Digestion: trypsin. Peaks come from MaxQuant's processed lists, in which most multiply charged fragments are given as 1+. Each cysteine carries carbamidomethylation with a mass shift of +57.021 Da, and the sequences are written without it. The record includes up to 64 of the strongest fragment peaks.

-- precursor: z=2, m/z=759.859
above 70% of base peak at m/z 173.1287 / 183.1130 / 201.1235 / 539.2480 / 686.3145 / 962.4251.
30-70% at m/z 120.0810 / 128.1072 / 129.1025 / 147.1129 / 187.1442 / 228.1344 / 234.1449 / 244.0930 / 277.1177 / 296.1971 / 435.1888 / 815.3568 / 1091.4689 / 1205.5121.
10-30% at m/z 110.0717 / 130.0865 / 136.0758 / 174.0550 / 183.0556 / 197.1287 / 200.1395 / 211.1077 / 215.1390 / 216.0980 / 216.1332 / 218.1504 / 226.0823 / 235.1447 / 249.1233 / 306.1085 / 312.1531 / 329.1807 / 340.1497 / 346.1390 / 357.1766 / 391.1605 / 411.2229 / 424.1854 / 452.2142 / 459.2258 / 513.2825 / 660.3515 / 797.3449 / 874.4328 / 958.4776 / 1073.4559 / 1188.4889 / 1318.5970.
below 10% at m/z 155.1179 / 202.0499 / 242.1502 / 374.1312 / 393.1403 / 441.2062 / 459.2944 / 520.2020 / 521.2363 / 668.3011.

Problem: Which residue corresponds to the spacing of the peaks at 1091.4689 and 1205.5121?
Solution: That is a gap of 114.0432, so it matches asparagine (N) (residue mass 114.0429).

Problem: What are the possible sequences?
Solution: VTLNEFEFSW(+31.99)SK (0.90)

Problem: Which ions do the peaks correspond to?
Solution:
- y1, 147.11
- y2, 234.14
- y3, 452.21
- y4, 539.25
- y5, 686.31
- y6, 815.36
- y7, 962.43
- y8, 1091.47
- y9, 1205.51
- y10, 1318.60
- b2, 201.12
- y1-H2O, 129.10
- y1-NH3, 130.09
- y2-H2O, 216.13
- y3-NH3, 435.19
- y4-H2O, 521.24
- y5-H2O, 668.30
- y6-H2O, 797.34
- y8-H2O, 1073.46
- y9-NH3, 1188.49
- b2-H2O, 183.11
- b3-H2O, 296.20
- b4-NH3, 411.22
- a2, 173.13
- internal TL-CO, 187.14
- internal TL-H2O, 197.13
- internal LN-CO, 200.14
- internal TL, 215.14
- internal NE-CO, 216.10
- internal NE-H2O, 226.08
- internal LN, 228.13
- internal NE, 244.09
- internal EF-CO, 249.12
- internal EF, 277.12
- internal SW(+31.99), 306.11
- internal TLN, 329.18
- internal LNE, 357.18
- internal NEF, 391.16
- internal SW(+31.99)S, 393.14
- internal FEF, 424.19
- internal NEFE, 520.20
- imm(F), 120.08

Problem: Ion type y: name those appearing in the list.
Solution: y1, y2, y3, y4, y5, y6, y7, y8, y9 and y10.

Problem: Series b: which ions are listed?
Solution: b2.

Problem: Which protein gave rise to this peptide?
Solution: ATP-dependent RNA helicase (LOC118269708, A0A9R0EBU7, Spodoptera frugiperda), residues 489 to 500; the same sequence is also encoded elsewhere (other genes: 1).

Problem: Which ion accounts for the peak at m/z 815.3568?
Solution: The m/z 815.3568 peak is y6, meaning the last 6 residues (EFSWSK), charge 1+.